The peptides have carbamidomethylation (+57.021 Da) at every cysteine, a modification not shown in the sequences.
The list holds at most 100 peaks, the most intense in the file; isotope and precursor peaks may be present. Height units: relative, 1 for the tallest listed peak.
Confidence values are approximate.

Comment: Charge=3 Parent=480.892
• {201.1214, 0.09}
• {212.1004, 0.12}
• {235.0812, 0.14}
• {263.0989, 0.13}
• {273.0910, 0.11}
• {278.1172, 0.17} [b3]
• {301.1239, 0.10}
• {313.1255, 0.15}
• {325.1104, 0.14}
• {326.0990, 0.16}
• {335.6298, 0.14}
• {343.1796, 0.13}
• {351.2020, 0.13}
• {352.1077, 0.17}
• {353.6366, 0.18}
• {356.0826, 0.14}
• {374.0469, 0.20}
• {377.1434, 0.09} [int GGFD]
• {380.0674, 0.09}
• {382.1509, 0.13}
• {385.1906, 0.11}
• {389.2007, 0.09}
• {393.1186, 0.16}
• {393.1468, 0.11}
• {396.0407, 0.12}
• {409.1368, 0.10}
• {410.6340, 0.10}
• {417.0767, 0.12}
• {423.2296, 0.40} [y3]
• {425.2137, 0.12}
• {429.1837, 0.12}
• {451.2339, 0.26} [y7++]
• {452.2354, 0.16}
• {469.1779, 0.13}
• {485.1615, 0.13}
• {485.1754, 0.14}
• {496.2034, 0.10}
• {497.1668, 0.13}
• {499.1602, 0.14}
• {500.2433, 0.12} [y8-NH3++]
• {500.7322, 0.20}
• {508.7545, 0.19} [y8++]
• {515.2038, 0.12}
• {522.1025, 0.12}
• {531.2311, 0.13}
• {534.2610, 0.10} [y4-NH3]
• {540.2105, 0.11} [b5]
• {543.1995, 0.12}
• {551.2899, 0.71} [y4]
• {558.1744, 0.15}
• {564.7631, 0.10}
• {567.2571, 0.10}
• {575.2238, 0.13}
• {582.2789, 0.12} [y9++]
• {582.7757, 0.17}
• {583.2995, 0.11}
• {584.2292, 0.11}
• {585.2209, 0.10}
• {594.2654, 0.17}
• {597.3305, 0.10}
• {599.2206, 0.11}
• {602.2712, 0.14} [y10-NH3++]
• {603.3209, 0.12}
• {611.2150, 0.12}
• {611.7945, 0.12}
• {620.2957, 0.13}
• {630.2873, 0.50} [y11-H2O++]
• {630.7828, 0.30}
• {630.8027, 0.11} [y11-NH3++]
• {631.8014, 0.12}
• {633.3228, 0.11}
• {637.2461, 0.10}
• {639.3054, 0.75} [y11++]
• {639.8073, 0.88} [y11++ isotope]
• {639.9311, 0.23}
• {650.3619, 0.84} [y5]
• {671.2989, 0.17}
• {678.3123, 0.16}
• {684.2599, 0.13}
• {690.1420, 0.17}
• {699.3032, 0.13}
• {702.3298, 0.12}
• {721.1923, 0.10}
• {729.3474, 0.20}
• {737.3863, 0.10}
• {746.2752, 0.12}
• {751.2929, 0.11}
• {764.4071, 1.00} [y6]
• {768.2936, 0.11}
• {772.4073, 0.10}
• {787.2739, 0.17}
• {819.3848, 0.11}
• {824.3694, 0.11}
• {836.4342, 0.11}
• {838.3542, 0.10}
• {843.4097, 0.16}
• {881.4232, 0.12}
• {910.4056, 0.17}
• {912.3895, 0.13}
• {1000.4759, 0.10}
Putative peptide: YGGFDHNVQTFR
Match confidence: 99%
Lower-ranked matches: nothing close
Molecular formula: C65H89N19O19
Explained intensity: 37%
Bond coverage: 8 of 11
Organism: Caulobacter vibrioides

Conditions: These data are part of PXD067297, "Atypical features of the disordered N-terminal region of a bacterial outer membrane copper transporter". The sample was prepared from Caulobacter vibrioides NA1000. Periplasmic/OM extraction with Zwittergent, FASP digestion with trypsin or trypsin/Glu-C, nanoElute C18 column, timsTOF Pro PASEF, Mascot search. Conditions of this sample: strain: NA1000; medium: PYE. Enzyme used for proteolysis: trypsin. The mass spectrometer used for acquisition was timsTOF Pro.